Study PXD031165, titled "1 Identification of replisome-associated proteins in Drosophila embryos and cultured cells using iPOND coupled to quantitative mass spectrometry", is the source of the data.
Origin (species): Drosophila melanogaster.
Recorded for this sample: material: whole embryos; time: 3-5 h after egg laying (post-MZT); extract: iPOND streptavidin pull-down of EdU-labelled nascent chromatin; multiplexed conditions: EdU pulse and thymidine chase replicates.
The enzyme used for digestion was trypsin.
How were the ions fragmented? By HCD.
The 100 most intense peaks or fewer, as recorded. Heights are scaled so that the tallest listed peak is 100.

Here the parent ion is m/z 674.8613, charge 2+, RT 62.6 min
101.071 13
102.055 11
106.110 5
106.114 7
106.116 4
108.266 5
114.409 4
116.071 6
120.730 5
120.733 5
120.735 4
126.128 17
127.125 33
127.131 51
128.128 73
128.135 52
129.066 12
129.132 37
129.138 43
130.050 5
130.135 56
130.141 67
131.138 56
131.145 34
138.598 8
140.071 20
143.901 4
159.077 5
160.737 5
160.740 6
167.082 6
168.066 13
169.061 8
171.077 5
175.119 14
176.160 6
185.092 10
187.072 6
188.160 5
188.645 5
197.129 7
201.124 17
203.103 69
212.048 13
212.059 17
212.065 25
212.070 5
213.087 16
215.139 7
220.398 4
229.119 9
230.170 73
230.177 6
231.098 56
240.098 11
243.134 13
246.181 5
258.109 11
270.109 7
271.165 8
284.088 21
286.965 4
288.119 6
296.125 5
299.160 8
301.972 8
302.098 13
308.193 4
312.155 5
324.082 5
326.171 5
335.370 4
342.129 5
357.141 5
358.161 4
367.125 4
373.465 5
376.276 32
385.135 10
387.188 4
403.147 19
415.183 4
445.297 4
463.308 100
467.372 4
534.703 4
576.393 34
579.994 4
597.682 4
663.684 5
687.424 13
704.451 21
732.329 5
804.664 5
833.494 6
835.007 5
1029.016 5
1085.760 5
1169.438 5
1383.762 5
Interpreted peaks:
y1 +K[+229.1629]: 376.276
y2 +S: 463.308
y3 +I: 576.393
y4 +Q: 704.451
y5 +E: 833.494
b2 +TE: 231.098
b3 +G: 288.119
b4 +D: 403.147
y2-H2O: 445.297
y4-NH3: 687.424
b2-H2O: 213.087
b3-H2O: 270.109
b4-H2O: 385.135
a2: 203.103
internal EGD-H2O: 284.088
internal EGD: 302.098
internal DLE: 358.161
internal EGDL: 415.183
immonium Q: 101.071
immonium E: 102.055
whole tag: 230.170
reporter ion: 126.128
reporter ion: 127.125
reporter ion: 127.131
reporter ion: 128.128
reporter ion: 128.135
reporter ion: 129.132
reporter ion: 129.138
reporter ion: 130.135
reporter ion: 130.141
reporter ion: 131.138
reporter ion: 131.145
First choice: TEGDLEQISK[+229.1629]
Match probability: 99%
Modified residues: a TMT 6/10/11-plex tag on K10; Formula: C54[13C]4H98N13[15N]O22; Monoisotopic mass: 1347.7085 Da; Error: -0.3 ppm; Explained intensity: 69%; Residues whose order the peaks leave open: T1-E2